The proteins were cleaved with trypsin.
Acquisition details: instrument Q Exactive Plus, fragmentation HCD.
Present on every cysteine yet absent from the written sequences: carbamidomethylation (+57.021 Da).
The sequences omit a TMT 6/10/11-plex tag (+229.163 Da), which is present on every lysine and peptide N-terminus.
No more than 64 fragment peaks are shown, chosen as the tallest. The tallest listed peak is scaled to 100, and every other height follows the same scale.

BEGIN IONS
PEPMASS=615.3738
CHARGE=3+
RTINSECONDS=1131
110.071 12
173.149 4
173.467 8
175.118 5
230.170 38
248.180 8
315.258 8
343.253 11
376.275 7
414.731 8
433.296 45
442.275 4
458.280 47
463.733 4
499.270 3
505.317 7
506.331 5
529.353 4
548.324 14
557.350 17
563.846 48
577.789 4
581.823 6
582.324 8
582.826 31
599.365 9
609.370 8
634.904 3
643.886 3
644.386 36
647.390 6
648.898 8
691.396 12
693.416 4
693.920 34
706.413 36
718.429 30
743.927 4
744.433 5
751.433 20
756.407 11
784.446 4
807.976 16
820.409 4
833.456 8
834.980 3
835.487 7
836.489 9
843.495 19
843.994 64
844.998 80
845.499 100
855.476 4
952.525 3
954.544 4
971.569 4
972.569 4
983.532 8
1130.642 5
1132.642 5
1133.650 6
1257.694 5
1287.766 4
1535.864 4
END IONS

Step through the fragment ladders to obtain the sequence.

Precursor (3+) at m/z 615.3738: neutral mass 1843.100 Da.

y ions in order from the C-terminus, measured from water plus a proton (19.018):
y1 376.275: +357.257 = K(+229.16)
y2 433.296: +57.021 = G
y3 548.324: +115.028 = D
y4 647.390: +99.066 = V
y5 718.429: +71.039 = A
y6 833.456: +115.027 = D
y8 1287.766: +454.310 = a gap consistent with K(+229.16) + P
Interval from the last y ion to the full peptide (MH+): 556.34 = residues left unassigned

b ladder, read from the N-terminal end, beginning with a proton (1.007):
b1 343.253: +342.246 = L/I with the terminal +229.16
b2 458.280: +115.027 = D
b3 557.350: +99.070 = V

These steps get as far as LDV(454.310 Da)DAVDGK, leaving the gaps open. Leu and Ile weigh the same, so both are written L.

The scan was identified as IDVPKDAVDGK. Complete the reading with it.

454.310 = PK(tmt) (calculated 454.311)
Its calculated mass is 1843.102 Da, and the precursor gives 1843.100.

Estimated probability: 99%
Identified fragments: {"376.275": "y(1)", "433.296": "y(2)", "548.324": "y(3)", "647.390": "y(4)", "718.429": "y(5)", "833.456": "y(6)", "1287.766": "y(8)", "644.386": "y(8)²⁺", "693.920": "y(9)²⁺", "751.433": "y(10)²⁺", "343.253": "b(1)", "458.280": "b(2)", "557.350": "b(3)", "506.331": "b(5)²⁺", "563.846": "b(6)²⁺", "599.365": "b(7)²⁺", "648.898": "b(8)²⁺", "706.413": "b(9)²⁺", "315.258": "a(1)", "529.353": "a(3)", "609.370": "p-H2O³⁺", "855.476": "int(PKDAVD)", "230.170": "intact tag"}